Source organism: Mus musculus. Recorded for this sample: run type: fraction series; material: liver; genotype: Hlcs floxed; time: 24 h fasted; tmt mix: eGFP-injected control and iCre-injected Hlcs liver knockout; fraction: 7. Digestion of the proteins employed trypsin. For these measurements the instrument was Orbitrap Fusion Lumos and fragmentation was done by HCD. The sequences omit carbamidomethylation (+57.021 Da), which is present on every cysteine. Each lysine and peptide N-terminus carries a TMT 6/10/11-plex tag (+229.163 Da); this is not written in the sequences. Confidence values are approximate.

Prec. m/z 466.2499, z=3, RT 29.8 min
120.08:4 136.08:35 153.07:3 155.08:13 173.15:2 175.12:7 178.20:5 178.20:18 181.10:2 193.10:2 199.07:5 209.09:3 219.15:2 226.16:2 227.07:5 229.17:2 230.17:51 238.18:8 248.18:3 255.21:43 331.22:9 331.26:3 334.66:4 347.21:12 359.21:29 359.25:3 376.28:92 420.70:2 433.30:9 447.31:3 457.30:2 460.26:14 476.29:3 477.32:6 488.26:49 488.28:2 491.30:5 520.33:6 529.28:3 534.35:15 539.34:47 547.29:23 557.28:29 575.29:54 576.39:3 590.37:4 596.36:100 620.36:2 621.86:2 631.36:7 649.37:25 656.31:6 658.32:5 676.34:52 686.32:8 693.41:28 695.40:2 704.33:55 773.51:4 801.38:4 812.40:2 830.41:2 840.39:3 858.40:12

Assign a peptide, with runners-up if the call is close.
EESEPGYK, probability 0.99

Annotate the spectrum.
y1 at 376.28, y2 at 539.34, y3 at 596.36, y4 at 693.41, y4(2+) at 347.21, b1 at 359.21, b2 at 488.26, b3 at 575.29, b4 at 704.33, b5 at 801.38, b6 at 858.40, y1-NH3 at 359.25, b3-H2O at 557.28, b4-H2O at 686.32, b6-H2O at 840.39, a1 at 331.22, a2 at 460.26, a3 at 547.29, a4 at 676.34, a6 at 830.41, PG internal at 155.08, Imm-Y at 136.08, whole tag at 230.17